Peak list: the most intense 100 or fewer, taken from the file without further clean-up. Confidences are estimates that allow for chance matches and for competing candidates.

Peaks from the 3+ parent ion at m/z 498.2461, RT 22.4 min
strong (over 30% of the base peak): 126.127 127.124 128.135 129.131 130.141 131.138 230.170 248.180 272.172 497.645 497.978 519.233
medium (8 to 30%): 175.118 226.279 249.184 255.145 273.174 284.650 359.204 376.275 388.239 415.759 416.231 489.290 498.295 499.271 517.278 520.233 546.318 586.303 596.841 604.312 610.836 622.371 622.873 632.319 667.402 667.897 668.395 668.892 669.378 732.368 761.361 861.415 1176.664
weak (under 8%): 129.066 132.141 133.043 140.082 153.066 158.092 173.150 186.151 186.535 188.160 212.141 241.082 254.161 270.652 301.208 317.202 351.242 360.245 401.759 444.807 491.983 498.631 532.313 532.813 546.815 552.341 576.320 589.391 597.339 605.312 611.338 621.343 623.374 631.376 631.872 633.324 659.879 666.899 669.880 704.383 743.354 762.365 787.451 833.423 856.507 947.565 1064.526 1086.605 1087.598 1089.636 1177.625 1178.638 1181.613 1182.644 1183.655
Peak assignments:
126.127,reporter ion
130.141,reporter ion
127.124,reporter ion
128.135,reporter ion
129.131,reporter ion
131.138,reporter ion
272.172,y2
519.233,y4
230.170,intact tag
255.145,y2-NH3
416.231,b2
175.118,y1
517.278,b3
632.319,y5
604.312,b4
388.239,a2
732.368,b5
586.303,b4-H2O
359.204,y3
489.290,a3
761.361,y6
861.415,b6
520.233,y4 isotope
273.174,y2 isotope
132.141,reporter ion isotope
158.092,y1-NH3
762.365,y6 isotope
633.324,y5 isotope
833.423,a6
605.312,b4 isotope
576.320,a4
133.043,imm(C(cam))
301.208,b1
254.161,y2-H2O
743.354,y6-H2O
Interpretation: [TMT6plex]-ADTSQEIC[Carbamidomethyl]SPR, 99%
Cleavages seen: 10 of 10

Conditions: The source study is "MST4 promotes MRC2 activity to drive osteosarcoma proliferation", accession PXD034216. Sampled organism(s): Homo sapiens. The sample was digested using trypsin. Recorded with HCD fragmentation (instrument: Orbitrap Fusion).